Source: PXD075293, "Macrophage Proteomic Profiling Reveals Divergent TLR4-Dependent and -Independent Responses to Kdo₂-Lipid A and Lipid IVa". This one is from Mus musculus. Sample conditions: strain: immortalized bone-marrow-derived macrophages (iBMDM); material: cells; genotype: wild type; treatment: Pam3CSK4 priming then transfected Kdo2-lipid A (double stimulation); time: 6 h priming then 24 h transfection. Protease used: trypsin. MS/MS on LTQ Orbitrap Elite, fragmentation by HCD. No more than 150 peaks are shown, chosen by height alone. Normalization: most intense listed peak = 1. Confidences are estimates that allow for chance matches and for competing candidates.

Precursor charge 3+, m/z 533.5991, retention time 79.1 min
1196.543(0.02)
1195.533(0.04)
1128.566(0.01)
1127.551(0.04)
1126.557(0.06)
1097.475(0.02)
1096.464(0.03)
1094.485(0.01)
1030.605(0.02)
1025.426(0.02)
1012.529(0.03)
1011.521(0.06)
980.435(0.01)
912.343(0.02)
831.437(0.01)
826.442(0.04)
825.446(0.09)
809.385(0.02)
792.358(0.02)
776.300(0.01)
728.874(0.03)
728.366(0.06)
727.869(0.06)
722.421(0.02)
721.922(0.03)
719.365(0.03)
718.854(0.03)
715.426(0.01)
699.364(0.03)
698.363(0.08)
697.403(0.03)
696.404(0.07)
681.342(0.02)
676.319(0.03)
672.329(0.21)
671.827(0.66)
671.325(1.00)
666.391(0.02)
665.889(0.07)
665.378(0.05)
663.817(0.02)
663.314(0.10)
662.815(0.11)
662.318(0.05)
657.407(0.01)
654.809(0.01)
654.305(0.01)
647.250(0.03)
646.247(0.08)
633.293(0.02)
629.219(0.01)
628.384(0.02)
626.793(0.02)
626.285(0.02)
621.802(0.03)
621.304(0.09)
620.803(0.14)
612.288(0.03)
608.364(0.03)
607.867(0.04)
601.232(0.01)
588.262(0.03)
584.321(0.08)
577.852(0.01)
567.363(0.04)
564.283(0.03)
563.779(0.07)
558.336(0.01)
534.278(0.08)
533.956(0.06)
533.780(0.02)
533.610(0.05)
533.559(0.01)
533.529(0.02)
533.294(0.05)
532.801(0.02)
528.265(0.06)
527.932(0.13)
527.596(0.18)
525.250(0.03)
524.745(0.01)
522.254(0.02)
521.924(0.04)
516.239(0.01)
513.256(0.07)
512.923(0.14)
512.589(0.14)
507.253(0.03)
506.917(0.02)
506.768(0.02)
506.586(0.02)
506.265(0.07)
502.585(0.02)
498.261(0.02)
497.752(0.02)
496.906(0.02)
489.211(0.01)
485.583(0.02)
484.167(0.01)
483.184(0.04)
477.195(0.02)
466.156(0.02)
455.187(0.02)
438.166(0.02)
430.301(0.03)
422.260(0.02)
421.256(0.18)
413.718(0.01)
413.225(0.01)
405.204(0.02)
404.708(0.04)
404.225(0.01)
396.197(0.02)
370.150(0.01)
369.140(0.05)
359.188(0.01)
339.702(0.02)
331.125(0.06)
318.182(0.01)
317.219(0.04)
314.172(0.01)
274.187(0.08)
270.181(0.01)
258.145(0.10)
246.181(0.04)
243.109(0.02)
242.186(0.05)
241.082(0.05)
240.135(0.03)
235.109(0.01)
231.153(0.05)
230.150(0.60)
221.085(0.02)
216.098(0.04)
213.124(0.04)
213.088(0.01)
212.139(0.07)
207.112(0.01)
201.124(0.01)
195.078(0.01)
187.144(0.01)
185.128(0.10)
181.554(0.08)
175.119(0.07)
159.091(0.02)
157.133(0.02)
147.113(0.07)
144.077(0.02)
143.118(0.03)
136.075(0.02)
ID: [Carbamidomethyl]-SLTNDWEEHLAVK (0.85); alternatively other (0.15)
PTMs: carbamidomethylation on the N-terminus; Formula: C70H107N19O24; Error: +1.1 ppm; Intensity explained: 63%; Cleavages seen: 12 of 12; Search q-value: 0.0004; Protein match: Heat shock protein HSP 90-alpha (Hsp90aa1, P07901); Residues: 316-328; Taxon: Mus musculus; Measured neutral mass: 1597.775 Da
Matched peaks:
671.33  y11++
671.83  y11++ iso1
230.15  a2
672.33  y11++ iso2
421.26  internal-HLAV
527.60  parent-H2O+++
620.80  y10++
527.93  parent-H2O+++ iso1
662.82  y11-NH3++
258.15  b2
185.13  internal-LA
663.31  y11-NH3++ iso1
825.45  y7
621.30  y10++ iso1
506.27  y8++
696.40  y6
147.11  y1
563.78  y9++
727.87  y12++
528.27  parent-H2O+++ iso2
1126.56  y9
331.13  internal-TND
728.37  y12++ iso1
1011.52  y8
662.32  y11-H2O++
231.15  a2 iso1
216.10  internal-TN
317.22  y3
567.36  y5
246.18  y2
1127.55  y9 iso1
826.44  y7 iso1
697.40  y6 iso1
564.28  y9++ iso1
1012.53  y8 iso1
728.87  y12++ iso2
240.14  b2-H2O
430.30  y4
588.26  b5
621.80  y10++ iso2
612.29  y10-NH3++
506.77  y8++ iso1
422.26  internal-HLAV iso1
159.09  imm(W)
339.70  y6-H2O++
663.82  y11-NH3++ iso2
157.13  internal-LA-CO
497.75  y8-NH3++
485.58  y12+++
404.23  y7-H2O++
413.23  y7++
359.19  b3